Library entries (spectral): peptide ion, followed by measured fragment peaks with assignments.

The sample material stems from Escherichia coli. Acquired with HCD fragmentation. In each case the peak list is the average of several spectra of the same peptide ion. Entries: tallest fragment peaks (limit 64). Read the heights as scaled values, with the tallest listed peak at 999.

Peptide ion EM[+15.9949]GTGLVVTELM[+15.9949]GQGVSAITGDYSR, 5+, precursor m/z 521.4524
175.120:207 = y_1
259.077:161 = b_2-H2O
262.153:143 = y_2
277.086:125 = b_2
316.096:74 = b_3-H2O
417.143:106 = b_4-H2O
425.215:522 = y_3
456.152:284
457.162:129
474.164:376 = b_5-H2O
476.213:87
523.254:133
541.266:235 = b_6-CH4SO
559.258:208
575.291:136
577.268:181 = a_6
587.249:639 = b_6-H2O
597.263:401 = y_5
605.264:335 = b_6
615.866:72
622.322:105
632.326:99
640.332:208 = b_7-CH4SO
659.323:73
676.334:158 = a_7
686.318:596 = b_7-H2O
698.313:696 = y_6
704.328:310 = b_7
785.391:218 = b_8-H2O
803.402:165 = b_8
811.389:339 = y_7
812.402:98 = y_7 isotope
831.450:133
870.472:75
882.445:136 = y_8
886.439:160 = b_9-H2O
904.460:155 = b_9
935.961:112
969.466:703 = y_9
1033.503:77 = b_10
1068.540:120 = y_10
1125.550:592 = y_11
1146.578:157 = b_11
1172.304:78
1253.600:267 = y_12
1254.633:126
1271.643:73
1294.644:296
1310.638:999 = y_13
1441.671:656
1554.741:428
1555.777:287
1683.791:359
1684.820:274
1685.801:108
1755.150:89
1784.850:965
1786.825:264
1866.907:93
1883.905:592
1885.905:300
1943.434:75
1983.022:159
1983.994:186
Match probability: 99%

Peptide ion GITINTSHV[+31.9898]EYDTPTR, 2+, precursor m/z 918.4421
143.118:405 = a_2
169.133:91
171.113:440 = b_2
175.119:126 = y_1
187.144:555
188.103:40 = internal NT-CO
197.128:38
216.098:198 = internal NT
227.139:124
228.134:162 = internal IN
230.114:120
244.165:34 = a_3
254.150:837 = b_3-H2O
272.160:999 = b_3
339.239:150
357.250:63 = a_4
367.234:331 = b_4-H2O
368.193:57
373.220:454 = y_3
385.244:62 = b_4
386.205:41
430.235:68 = internal TINT
474.267:696 = y_4
589.295:95 = y_5
752.358:260 = y_6
881.398:286 = y_7
980.468:239
1088.508:116
1131.505:288 = y_9-H2O
1200.530:66
1218.539:415 = y_10-H2O
1236.549:70 = y_10
1319.586:427 = y_11-H2O
1337.595:73 = y_11
1415.617:128
1416.607:240
1433.629:803 = y_12-H2O
1451.647:181 = y_12
1546.715:138 = y_13-H2O
Match probability: 99%

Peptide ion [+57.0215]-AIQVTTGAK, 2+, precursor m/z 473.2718
72.082:48 = V immonium
74.061:32 = T immonium
84.046:25 = Q-NH3 immonium
84.082:35 = K-NH3 immonium
86.098:381 = L/I immonium
101.072:435 = a_1
110.072:22
129.103:61 = y_1-H2O
130.087:24 = y_1-NH3
136.076:15
141.139:25
143.082:10
147.114:47 = y_1
169.135:172
175.120:38
183.114:16
197.130:33
200.140:33 = y_2-H2O
214.156:999 = a_2
218.151:24 = y_2
228.136:29 = internal QV
242.151:131 = b_2
275.173:75 = y_3
312.158:11
325.189:12
329.184:11 = internal QVT
331.163:15 = internal TTGA
343.697:25 = y_7-H2O++
358.210:12 = y_4-H2O
370.211:26 = b_3
376.221:98 = y_4
395.195:14
412.222:19
452.217:36
470.227:12
477.270:156 = y_5
540.282:20
576.338:146 = y_6
669.359:13
686.387:78 = y_7-H2O
687.372:190 = y_7-NH3
704.397:289 = y_7
817.482:37 = y_8
Match probability: 99%

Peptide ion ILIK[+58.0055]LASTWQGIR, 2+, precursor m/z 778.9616
110.071:140
120.081:272
129.102:143
131.118:104
136.076:192
142.086:661
143.118:106 = internal GI-CO
147.113:130
159.113:145
171.113:91 = internal GI
175.119:485 = y_1
185.129:50 = internal LA
199.180:686 = a_2
201.123:136
227.175:989 = b_2
233.129:118
272.197:174
340.260:141 = b_3
345.225:185 = y_3
371.230:115 = internal K[+58.0055]LA
473.286:118 = y_4
526.360:267 = b_4
659.364:192 = y_5
760.410:181 = y_6
844.452:95
847.443:561 = y_7
918.478:999 = y_8
1031.562:843 = y_9
1217.663:446 = y_10
1330.744:189 = y_11
Match probability: 99%

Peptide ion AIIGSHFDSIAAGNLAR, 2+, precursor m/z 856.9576
110.071:936 = H immonium
119.082:154
120.081:118 = F immonium
129.102:131
130.087:66
136.076:100
147.113:136
157.134:726 = a_2
158.093:93 = y_1-NH3
159.092:185
169.097:96
171.113:150 = internal IG
173.129:99
175.119:548 = y_1
197.104:118 = internal SH-CO
198.088:116
200.140:80 = internal NL-CO
216.098:139
225.098:285 = internal SH
228.135:70 = internal NL
230.114:200
232.141:150
234.145:78
242.150:90
244.093:135
246.098:76
246.157:86 = y_2
249.171:71
254.125:69
257.141:153 = internal HF-CO
264.110:111 = internal GSH-H2O
282.120:235 = internal GSH
285.134:146 = internal HF
298.213:67 = b_3
311.172:107
315.132:112
329.183:84
355.235:70 = b_4
367.208:159
377.191:67
395.204:82 = internal IGSH
400.162:84 = internal HFD
429.188:69 = internal GSHF
456.257:74 = y_4-NH3
514.276:75
530.304:172 = y_5
533.320:67
544.215:101
551.332:116 = a_6
561.316:77 = b_6-H2O
579.330:84 = b_6
601.343:232 = y_6
636.330:152 = y_12++
672.379:496 = y_7
674.366:75
785.464:193 = y_8
872.495:779 = y_9
928.460:85 = b_9
987.523:809 = y_10
1134.590:999 = y_11
1271.651:225 = y_12
1358.679:115 = y_13
1415.696:309 = y_14
1528.791:112 = y_15
Match probability: 99%